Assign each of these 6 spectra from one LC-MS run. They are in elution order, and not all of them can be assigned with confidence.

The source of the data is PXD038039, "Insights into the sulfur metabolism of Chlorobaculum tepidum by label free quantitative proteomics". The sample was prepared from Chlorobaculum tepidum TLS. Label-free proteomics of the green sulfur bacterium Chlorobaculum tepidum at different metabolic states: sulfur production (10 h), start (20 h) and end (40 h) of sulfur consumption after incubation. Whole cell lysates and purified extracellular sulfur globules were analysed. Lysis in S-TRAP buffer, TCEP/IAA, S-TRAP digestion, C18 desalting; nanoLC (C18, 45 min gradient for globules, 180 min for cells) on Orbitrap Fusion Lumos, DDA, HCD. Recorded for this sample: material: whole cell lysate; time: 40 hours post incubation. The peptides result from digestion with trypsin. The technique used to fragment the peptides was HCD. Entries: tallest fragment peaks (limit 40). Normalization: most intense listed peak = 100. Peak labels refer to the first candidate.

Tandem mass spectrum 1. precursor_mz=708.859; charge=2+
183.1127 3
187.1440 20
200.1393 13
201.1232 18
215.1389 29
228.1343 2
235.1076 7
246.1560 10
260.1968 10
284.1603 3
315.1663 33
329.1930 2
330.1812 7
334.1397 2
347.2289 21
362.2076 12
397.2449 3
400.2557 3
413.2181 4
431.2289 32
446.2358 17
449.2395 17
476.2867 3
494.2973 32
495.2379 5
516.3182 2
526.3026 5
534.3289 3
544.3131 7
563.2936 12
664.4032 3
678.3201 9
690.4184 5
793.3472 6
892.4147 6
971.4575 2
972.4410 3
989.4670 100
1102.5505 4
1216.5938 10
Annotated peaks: 329.1930: y3 +GPR | 563.2936: y5 +AY | 678.3201: y6 +D | 793.3472: y7 +D | 892.4147: y8 +V | 989.4670: y9 +P | 495.2379: y9^2 | 1102.5505: y10 +I | 1216.5938: y11 +N | 201.1232: b2 +TV | 315.1663: b3 +N | 971.4575: y9-H2O | 972.4410: y9-NH3 | 183.1127: b2-H2O | 200.1393: internal NI-CO | 228.1343: internal NI | 235.1076: internal AY
Assignment: TVNIPVDDAYGPR
Match confidence: confident, 99%
Could also be: none in contention
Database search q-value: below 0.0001
Measured neutral mass: 1415.703 Da
Residues the ladder does not order: T1-V2, A9-Y10, G11-R13

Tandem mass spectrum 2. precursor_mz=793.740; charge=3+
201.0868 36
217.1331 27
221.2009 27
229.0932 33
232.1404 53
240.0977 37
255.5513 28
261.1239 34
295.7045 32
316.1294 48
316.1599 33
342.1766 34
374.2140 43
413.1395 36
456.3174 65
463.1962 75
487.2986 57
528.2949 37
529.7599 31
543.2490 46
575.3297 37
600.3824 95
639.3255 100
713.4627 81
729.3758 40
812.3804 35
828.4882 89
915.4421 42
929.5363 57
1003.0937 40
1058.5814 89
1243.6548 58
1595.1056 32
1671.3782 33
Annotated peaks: 487.2986: y4 | 600.3824: y5 +L | 713.4627: y6 +I | 828.4882: y7 +D | 929.5363: y8 +T | 1058.5814: y9 +E | 1243.6548: y11 +GQ | 261.1239: b2 +IM(ox) | 374.2140: b3 +I | 639.3255: b5 +HQ | 575.3297: b5-CH4SO
Assignment: IM(ox)IHQPSGGAQGQETDILIQAR
Match confidence: probable, 90%
Could also be: none in contention
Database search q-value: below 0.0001
Measured neutral mass: 2378.198 Da
Residues the ladder does not order: I1-M2, H4-Q5, P6-Q11, G12-Q13, I19-R22

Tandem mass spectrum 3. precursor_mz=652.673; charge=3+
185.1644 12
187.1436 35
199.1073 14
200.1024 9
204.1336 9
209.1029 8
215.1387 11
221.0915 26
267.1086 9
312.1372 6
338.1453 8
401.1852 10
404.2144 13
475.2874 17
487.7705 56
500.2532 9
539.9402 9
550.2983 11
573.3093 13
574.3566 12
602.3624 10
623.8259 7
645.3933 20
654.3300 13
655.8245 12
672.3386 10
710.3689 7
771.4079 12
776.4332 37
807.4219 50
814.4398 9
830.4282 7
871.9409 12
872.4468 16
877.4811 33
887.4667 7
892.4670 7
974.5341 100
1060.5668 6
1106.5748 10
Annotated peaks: 814.4398: y7 | 550.2983: y10^2 +VEG
Assignment: NASSGVVIEVEGKPDALDR
Match confidence: possible, 60%
Could also be: none in contention
Measured neutral mass: 1954.997 Da

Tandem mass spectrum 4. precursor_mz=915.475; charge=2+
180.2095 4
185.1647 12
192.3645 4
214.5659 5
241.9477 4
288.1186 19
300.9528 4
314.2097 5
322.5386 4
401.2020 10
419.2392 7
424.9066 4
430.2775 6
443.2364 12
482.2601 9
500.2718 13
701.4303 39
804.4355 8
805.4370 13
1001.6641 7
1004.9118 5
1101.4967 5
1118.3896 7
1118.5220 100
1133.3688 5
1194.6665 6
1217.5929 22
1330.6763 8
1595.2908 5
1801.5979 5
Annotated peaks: 419.2392: y3 +PFR | 1118.5220: y10 | 1217.5929: y11 +V | 1330.6763: y12 +I | 314.2097: b3 +LVT | 500.2718: b5 +AD | 1101.4967: y10-NH3 | 482.2601: b5-H2O | 185.1647: a2 | 288.1186: internal TAD | 401.2020: internal TADI
Assignment: LVTADIVPTENSGNPFR
Match confidence: probable, 90%
Could also be: none in contention
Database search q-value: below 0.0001
Measured neutral mass: 1828.935 Da
Residues the ladder does not order: L1-T3, A4-D5, P8-N14, P15-R17

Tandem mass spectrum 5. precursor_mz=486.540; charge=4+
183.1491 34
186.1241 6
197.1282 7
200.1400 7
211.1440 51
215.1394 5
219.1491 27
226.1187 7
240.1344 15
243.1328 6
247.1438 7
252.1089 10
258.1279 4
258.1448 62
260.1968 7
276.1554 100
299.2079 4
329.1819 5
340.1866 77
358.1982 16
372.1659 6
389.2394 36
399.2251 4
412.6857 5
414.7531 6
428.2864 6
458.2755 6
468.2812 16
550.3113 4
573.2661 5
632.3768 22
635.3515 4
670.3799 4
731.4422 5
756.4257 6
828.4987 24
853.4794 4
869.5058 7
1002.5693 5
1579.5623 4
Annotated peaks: 260.1968: y2 +LK | 428.2864: y4 +PA | 632.3768: y6 +FG | 731.4422: y7 +V | 828.4987: y8 +P | 414.7531: y8^2 | 247.1438: b2 +FV | 1002.5693: b9 | 468.2812: y5-NH3 | 219.1491: a2
Assignment: FVAKEELGKIPVFGPALK
Match confidence: probable, 90%
Could also be: none in contention
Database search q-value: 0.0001
Measured neutral mass: 1942.131 Da
Residues the ladder does not order: F1-V2, A3-K9, F13-G14, P15-A16, L17-K18

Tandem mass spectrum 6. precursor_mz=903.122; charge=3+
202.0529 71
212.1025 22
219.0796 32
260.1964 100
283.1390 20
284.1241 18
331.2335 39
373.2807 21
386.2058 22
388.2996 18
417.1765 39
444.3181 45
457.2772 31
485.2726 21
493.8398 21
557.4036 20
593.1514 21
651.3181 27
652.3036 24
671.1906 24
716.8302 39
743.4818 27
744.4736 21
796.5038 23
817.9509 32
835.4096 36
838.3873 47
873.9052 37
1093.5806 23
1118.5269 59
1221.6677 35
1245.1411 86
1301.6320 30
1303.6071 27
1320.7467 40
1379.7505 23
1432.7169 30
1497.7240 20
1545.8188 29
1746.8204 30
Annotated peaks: 260.1964: y2 +LK | 331.2335: y3 +A | 444.3181: y4 +L | 557.4036: y5 +L | 743.4818: y6 +W | 1245.1411: y23^2 | 219.0796: b2 +AM(ox) | 284.1241: internal PAD | 417.1765: internal PGFD
Assignment: AM(ox)PGFDVYRPADANETAAAWLLALK
Match confidence: probable, 90%
Could also be: none in contention
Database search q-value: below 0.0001
Measured neutral mass: 2706.344 Da
Residues the ladder does not order: A1-M2, P3-A19, L24-K25